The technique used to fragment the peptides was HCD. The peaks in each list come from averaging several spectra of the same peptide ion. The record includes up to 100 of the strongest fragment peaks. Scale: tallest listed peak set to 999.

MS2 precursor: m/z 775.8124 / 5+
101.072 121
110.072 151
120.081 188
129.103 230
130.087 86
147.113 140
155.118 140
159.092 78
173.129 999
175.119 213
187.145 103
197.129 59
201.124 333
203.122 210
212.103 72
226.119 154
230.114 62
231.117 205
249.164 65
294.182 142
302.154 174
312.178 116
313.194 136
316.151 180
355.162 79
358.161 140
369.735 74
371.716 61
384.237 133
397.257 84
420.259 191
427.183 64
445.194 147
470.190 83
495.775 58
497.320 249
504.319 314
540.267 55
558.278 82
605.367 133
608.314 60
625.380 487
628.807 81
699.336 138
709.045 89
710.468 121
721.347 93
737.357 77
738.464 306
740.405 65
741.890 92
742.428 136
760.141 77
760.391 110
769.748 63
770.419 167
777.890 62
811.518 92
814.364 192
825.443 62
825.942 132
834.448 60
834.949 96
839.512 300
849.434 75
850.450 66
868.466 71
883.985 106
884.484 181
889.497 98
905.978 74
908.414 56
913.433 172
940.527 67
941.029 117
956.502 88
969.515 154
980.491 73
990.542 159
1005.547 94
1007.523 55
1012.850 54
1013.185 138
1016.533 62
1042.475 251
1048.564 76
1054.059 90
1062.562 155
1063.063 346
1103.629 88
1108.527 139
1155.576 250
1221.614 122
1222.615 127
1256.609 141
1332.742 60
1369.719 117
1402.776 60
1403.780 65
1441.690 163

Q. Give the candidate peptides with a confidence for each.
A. RQVIQLTPQEDESTLKVELLIGQTLEVDC[Carbamidomethyl]NLHR (0.99)

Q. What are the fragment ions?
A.
- y1, 175.119
- y2, 312.178
- y5, 699.336
- y6, 814.364
- y7, 913.433
- y8, 1042.475
- y10, 1256.609
- y10^2, 628.807
- y12, 1441.690
- y12^2, 721.347
- y13^2, 777.890
- y25^3, 980.491
- y26^3, 1012.850
- b3, 384.237
- b4, 497.320
- b4^2, 249.164
- b5, 625.380
- b5^2, 313.194
- b6, 738.464
- b6^2, 369.735
- b7, 839.512
- b7^2, 420.259
- a6, 710.468
- a7, 811.518
- p^4, 969.515
- int(PQE), 355.162
- int(PQED), 470.190
- imm(Q), 101.072
- imm(H), 110.072
- y26^3 13C, 1013.185

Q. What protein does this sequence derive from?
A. Ecotin (eco, P23827), residues 42 to 74.

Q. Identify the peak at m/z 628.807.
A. m/z 628.807, ion y10^2, the last 10 residues (TLEVDCNLHR), charge 2+.

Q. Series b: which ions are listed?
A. b3, b4, b5, b6 and b7.